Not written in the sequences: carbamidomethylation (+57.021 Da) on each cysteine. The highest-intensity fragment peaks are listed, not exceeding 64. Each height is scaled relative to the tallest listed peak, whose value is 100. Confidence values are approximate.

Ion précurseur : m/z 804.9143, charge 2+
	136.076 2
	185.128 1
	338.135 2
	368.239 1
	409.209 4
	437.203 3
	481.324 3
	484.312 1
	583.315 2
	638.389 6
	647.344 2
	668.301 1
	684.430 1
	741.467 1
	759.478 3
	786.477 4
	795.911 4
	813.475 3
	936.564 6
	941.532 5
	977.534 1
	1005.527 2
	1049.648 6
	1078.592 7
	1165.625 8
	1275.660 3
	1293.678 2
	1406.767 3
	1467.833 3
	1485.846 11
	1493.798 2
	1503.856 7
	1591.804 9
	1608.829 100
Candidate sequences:
1) DSIQSHQESLSVLR[+10.0083]	99%
Modified residues: a heavy SILAC label on R14 | Molecular formula: C60[13C]6H111N17[15N]4O25 | Monoisotopic mass: 1607.8143 Da | Error: -0.1 ppm | Explained intensity: 66% | Backbone bonds with an ion: 10 of 13 | From protein: Fanconi anemia group I protein (FANCI, Q9NVI1) | Organism: Homo sapiens
Annotation:
mz,ion
185.128,y1
484.312,y4
583.315,y10^2
647.344,y11^2
668.301,b6
684.430,y6
795.911,precursor-H2O^2
813.475,y7
941.532,y8
1078.592,y9
1165.625,y10
1275.660,y11-H2O
1293.678,y11
1406.767,y12
1493.798,y13
1608.829,precursor

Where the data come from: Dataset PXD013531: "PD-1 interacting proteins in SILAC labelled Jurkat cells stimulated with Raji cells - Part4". The sample was obtained from Homo sapiens. The study identifies proteins that interact with PD-1 in Jurkat T cells expressing Twin-Strep-tagged PD-1 after contact with SILAC heavy-labelled Raji B cells, expressing or lacking PD-L1, that present the superantigen SEE. Cells were analysed before stimulation and after 2 min of stimulation, in three independent replicates. The sample: strain: Jurkat T cells with heavy-labelled Raji B cells; material: PD-1-OST affinity-purified complexes from cell lysate; extract: Strep-Tactin affinity purification. The proteins were cleaved with trypsin. Instrument for these spectra: Orbitrap Fusion Lumos. Charge deconvolution was applied to those fragments whose charge was readable.